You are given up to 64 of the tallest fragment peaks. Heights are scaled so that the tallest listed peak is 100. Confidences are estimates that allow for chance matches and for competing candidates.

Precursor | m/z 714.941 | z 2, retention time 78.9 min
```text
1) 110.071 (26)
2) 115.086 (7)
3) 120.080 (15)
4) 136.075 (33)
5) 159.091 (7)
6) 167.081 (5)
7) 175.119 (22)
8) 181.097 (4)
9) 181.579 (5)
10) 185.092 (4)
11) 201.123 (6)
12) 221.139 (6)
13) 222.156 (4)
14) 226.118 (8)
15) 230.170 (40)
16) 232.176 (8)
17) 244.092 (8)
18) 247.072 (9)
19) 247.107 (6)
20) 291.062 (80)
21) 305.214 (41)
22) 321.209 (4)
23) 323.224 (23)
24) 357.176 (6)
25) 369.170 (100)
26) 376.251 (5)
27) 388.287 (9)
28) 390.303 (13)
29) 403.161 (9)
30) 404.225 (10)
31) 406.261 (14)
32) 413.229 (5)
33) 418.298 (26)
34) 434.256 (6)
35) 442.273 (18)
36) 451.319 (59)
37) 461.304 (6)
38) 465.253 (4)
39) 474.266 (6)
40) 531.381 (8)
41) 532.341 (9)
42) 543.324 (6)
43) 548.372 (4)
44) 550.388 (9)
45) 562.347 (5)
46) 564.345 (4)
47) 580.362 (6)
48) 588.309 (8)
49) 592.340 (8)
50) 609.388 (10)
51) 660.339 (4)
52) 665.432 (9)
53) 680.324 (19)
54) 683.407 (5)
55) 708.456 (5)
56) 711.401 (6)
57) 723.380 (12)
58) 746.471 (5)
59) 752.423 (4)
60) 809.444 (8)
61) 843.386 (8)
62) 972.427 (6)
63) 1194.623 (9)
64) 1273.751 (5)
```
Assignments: intact tag at 305.214; a1 at 390.303; b1 at 418.298; y1 at 451.319; b2 at 531.381; y2-H2O at 564.345; y3 at 683.407; b4 at 746.471
Top candidate: [+304.2071]-LLSQTMK[+304.2071] (fair)
Probably co-isolated: [+304.2071]-EMDYETEVEMEK[+304.2071]/3 at m/z 714.35, with y2 at 580.362; b3 at 680.324; y3 at 711.401; b4 at 843.386; b5 at 972.427

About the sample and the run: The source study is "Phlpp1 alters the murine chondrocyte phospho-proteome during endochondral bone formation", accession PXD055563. The sample was prepared from Mus musculus. Sample conditions: material: chondrocytes; extract: total protein (unenriched); fraction: 09. Digest: trypsin. What were the spectra measured on? Orbitrap Fusion Lumos.